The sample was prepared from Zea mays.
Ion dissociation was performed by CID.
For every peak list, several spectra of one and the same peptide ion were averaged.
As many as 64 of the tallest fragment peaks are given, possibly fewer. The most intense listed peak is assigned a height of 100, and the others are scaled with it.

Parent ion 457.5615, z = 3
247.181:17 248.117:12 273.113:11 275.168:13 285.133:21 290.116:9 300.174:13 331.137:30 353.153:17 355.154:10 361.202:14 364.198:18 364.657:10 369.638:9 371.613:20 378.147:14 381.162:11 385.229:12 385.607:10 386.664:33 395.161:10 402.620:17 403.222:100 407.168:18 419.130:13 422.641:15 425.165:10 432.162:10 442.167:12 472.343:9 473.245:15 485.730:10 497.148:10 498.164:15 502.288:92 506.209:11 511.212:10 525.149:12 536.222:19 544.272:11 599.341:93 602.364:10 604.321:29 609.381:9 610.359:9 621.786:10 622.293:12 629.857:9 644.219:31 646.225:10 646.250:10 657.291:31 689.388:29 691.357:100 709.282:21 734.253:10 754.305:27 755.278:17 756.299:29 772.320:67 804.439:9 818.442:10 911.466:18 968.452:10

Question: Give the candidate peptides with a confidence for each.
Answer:
1) KFHEDDPVLDR [near certain]

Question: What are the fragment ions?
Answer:
y2-NH3 273.11
y5++ 300.17
b6-NH3++ 378.15
a3 385.23
b6++ 386.66
y3 403.22
y4 502.29
y5 599.34
y10++ 621.79
y10++ isotope 622.29
b5 657.29
b6-H2O 754.31
b6-NH3 755.28
b6 772.32
b8 968.45

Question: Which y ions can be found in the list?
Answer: y3, y4, y5 and y10.

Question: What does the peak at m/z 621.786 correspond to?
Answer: The peak at m/z 621.786 is assigned to y10++, which represents the last 10 residues (FHEDDPVLDR), charge 2+.

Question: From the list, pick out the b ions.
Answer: b5, b6 and b8.